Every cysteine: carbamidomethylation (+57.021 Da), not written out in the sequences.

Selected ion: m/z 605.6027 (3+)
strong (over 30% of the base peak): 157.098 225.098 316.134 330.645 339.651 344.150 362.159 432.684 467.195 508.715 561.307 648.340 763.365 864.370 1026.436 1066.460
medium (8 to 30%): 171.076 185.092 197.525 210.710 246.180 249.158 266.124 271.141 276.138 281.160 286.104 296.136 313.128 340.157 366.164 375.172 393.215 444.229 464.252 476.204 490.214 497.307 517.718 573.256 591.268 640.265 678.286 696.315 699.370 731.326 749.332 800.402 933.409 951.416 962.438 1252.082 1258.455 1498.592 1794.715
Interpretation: SHHQTSADSTDSPAM(ox)KV
P(correct): 99%
Alternatives: none close
Mods: oxidation on M15; Theoretical neutral mass: 1813.7901 Da; Mass error: -2.1 ppm; Bonds covered: 14 of 16; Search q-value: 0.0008; Precursor neutral mass: 1813.786 Da
Matched peaks: 561.307 = y(5); 432.684 = b(8)^2+; 864.370 = b(8); 648.340 = y(6); 763.365 = y(7); 467.195 = b(9)-H2O^2+; 316.134 = internal PAM(ox); 225.098 = b(2); 339.651 = b(6)^2+; 330.645 = b(6)-H2O^2+; 157.098 = internal SP-CO; 344.150 = b(3)-H2O; 1066.460 = y(10); 362.159 = b(3); 246.180 = y(2); 497.307 = y(5)-CH4SO; 490.214 = b(4); 281.160 = y(5)^2+; 699.370 = y(7)-CH4SO; 375.172 = b(7)^2+; 517.718 = b(10)-H2O^2+; 444.229 = internal PAM(ox)K; 393.215 = y(3); 731.326 = b(7)-H2O; 266.124 = internal HQ; 185.092 = internal SP; 464.252 = y(4); 296.136 = b(5)^2+; 749.332 = b(7); 678.286 = b(6); 591.268 = b(5); 366.164 = b(7)-H2O^2+; 276.138 = internal M(ox)K; 573.256 = b(5)-H2O; 476.204 = b(9)^2+; 249.158 = y(5)-CH4SO^2+

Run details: The study covers Ramazzottius varieornatus and Hypsibius exemplaris. Recorded for this sample: material: storage cells; treatment: starved 48 h. The enzyme used for digestion was trypsin. Precursors were fragmented using HCD; instrument: Orbitrap Exploris 480.